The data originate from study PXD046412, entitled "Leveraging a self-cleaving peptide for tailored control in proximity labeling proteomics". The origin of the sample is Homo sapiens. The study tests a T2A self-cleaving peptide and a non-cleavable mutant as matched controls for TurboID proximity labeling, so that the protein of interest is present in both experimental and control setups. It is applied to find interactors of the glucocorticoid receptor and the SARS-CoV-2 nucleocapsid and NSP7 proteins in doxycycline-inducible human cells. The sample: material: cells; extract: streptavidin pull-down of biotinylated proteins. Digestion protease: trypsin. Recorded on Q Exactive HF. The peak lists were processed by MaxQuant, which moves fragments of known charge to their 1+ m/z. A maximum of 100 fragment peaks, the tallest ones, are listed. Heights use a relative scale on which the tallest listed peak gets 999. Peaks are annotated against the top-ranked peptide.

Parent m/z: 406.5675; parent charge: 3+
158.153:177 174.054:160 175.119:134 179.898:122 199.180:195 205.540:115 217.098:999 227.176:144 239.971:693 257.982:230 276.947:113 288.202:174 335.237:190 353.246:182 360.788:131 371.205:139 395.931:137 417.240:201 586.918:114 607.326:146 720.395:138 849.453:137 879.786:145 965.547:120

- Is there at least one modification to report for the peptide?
  Yes. On the peptide: oxidation to kynurenine on W7.

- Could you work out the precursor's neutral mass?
  The expression (m/z − 1.00728) × 3 evaluates to 1216.681 Da.

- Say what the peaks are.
  175.12 = y1, 288.20 = y2, 417.24 = y3, 607.33 = y4, 720.40 = y5, 849.45 = y6

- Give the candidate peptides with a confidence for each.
  AALLELW(kyn)ELR (fairly confident, 90%)

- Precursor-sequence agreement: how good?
  With a calculated m/z of 406.5678, the error comes to -0.7 ppm.

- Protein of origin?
  Spectrin alpha chain, non-erythrocytic 1 (SPTAN1, Q13813), residues 450 to 459.

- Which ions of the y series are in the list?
  y1, y2, y3, y4, y5 and y6.

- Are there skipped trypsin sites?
  None were missed.